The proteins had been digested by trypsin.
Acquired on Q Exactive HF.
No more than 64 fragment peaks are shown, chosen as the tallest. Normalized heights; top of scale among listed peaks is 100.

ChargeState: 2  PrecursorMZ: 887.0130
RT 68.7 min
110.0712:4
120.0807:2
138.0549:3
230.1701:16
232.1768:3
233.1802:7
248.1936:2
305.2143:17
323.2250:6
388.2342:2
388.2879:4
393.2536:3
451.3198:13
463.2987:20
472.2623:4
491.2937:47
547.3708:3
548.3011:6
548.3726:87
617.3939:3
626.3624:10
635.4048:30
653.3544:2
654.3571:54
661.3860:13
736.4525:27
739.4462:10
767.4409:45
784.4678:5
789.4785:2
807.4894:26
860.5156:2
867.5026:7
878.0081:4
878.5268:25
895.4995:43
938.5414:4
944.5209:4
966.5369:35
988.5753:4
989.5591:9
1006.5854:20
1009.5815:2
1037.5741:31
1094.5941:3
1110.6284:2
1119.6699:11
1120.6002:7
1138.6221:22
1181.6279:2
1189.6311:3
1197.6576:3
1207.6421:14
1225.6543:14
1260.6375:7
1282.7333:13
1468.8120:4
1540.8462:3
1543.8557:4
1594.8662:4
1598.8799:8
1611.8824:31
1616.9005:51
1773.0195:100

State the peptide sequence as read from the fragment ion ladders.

From precursor m/z 887.0130 and charge 2+, the neutral mass comes to 1772.011 Da.

Start at 19.018 (water plus a proton) and follow the y series from the C-terminus:
y1 451.3198: +432.3020 = K(+304.21)
y2 548.3726: +97.0528 = P
y3 635.4048: +87.0322 = S
y4 736.4525: +101.0477 = T
y5 807.4894: +71.0369 = A
y6 878.5268: +71.0374 = A
y7 1006.5854: +128.0586 = Q
y8 1119.6699: +113.0845 = L/I
y9 1282.7333: +163.0634 = Y
MH+ - last y ion: 490.29 = W with the terminal +304.21

For the b series, read from the N-terminus and start from a proton (1.007):
b1 491.2937: +490.2864 = W with the terminal +304.21
b2 654.3571: +163.0634 = Y
b3 767.4409: +113.0838 = L/I
b4 895.4995: +128.0586 = Q
b5 966.5369: +71.0374 = A
b6 1037.5741: +71.0372 = A
b7 1138.6221: +101.0480 = T
b8 1225.6543: +87.0322 = S
Going from the last b ion to the whole peptide (MH+ minus water): 529.35 = a mass that would fit K(+304.21) + P

The matched peptide is [TMTpro]-WYIQAATSPK[TMTpro], calculated mass 1772.012 Da. The ladders do not distinguish L from I.

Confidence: 99%
Marked peaks: {"y(1)": 451.3198, "y(2)": 548.3726, "y(3)": 635.4048, "y(4)": 736.4525, "y(5)": 807.4894, "y(6)": 878.5268, "y(7)": 1006.5854, "y(8)": 1119.6699, "y(9)": 1282.7333, "b(1)": 491.2937, "b(2)": 654.3571, "b(3)": 767.4409, "b(4)": 895.4995, "b(5)": 966.5369, "b(6)": 1037.5741, "b(7)": 1138.6221, "b(8)": 1225.6543, "y(3)-H2O": 617.3939, "y(5)-H2O": 789.4785, "y(6)-H2O": 860.5156, "y(7)-H2O": 988.5753, "y(7)-NH3": 989.5591, "b(8)-H2O": 1207.6421, "a(1)": 463.2987, "a(2)": 626.3624, "a(3)": 739.4462, "a(4)": 867.5026, "a(5)": 938.5414, "a(6)": 1009.5815, "a(7)": 1110.6284, "a(8)": 1197.6576, "precursor-H2O 2+": 878.0081, "precursor": 1773.0195, "whole tag": 305.2143}